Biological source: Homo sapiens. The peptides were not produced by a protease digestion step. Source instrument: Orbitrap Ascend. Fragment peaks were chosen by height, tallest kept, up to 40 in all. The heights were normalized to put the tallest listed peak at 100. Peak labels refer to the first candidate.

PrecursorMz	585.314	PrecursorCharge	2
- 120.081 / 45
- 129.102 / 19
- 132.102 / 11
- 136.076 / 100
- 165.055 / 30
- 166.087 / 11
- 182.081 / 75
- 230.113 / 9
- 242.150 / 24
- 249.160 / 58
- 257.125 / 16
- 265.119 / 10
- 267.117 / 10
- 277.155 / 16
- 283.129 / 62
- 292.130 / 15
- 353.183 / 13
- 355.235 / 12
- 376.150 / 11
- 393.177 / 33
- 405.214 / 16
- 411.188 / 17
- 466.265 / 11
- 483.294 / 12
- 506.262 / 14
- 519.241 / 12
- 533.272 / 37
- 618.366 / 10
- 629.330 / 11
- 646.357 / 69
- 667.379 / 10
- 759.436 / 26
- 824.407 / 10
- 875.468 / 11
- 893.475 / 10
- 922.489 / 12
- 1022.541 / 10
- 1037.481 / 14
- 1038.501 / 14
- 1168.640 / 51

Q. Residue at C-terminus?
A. Y = tyrosine.

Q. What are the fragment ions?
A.
136.076 → Y immonium
182.081 → y1
230.113 → int(QT)
242.150 → int(QI)
249.160 → a2
257.125 → int(QQ)
265.119 → y2-H2O
277.155 → b2
283.129 → y2
292.130 → int(YQ)
355.235 → int(QII)
393.177 → y3-H2O
405.214 → b3
411.188 → y3
483.294 → int(QQII)
506.262 → y4-H2O
533.272 → b4
618.366 → a5
629.330 → b5-NH3
646.357 → b5
759.436 → b6
875.468 → y7-H2O
893.475 → y7

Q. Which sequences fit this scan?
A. IYQQIIQTY
Certainty: 0.99
Other possibilities: none in contention

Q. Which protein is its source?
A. Condensin-2 complex subunit G2 (NCAPG2, Q86XI2), residues 876 to 884.

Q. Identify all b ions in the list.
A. b2, b3, b4, b5 and b6.

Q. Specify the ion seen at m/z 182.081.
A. The m/z 182.081 peak is y1, meaning the last residue (Y), charge 1+.